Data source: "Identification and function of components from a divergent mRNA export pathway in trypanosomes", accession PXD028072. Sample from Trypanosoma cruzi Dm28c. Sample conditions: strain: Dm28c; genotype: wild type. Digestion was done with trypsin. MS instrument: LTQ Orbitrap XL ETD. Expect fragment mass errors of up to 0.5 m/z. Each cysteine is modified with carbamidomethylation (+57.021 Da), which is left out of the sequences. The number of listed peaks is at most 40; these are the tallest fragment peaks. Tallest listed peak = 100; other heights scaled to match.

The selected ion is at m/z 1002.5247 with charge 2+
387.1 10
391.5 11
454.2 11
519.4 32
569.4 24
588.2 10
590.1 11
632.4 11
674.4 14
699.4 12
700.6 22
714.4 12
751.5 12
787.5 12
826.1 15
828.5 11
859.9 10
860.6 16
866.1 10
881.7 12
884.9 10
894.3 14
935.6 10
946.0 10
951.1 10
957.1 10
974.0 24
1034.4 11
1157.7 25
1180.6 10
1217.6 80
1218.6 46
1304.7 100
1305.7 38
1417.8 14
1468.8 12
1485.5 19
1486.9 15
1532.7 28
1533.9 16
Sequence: SIN(deam)GVDISPFINNLPFQK
Posterior probability: 90%
Modified residues: deamidation on N3; Elemental formula: C92H142N22O28; Calculated mass: 2003.0364 Da; Mass error: -0.8 ppm; Intensity explained: 59%; Cleavages seen: 7 of 17; Precursor neutral mass: 2003.035 Da
What each peak is: y11 = 1304.7, y10 = 1217.6, y10 isotope = 1218.6, y11 isotope = 1305.7, y4 = 519.4, y13 = 1532.7, b6-H2O = 569.4, b7 or y12-H2O 2+ = 700.6, y13 isotope = 1533.9, y7 = 860.6, y12 = 1417.8, b14-NH3 = 1468.8, b8 = 787.5, b5-H2O = 454.2, y5 = 632.4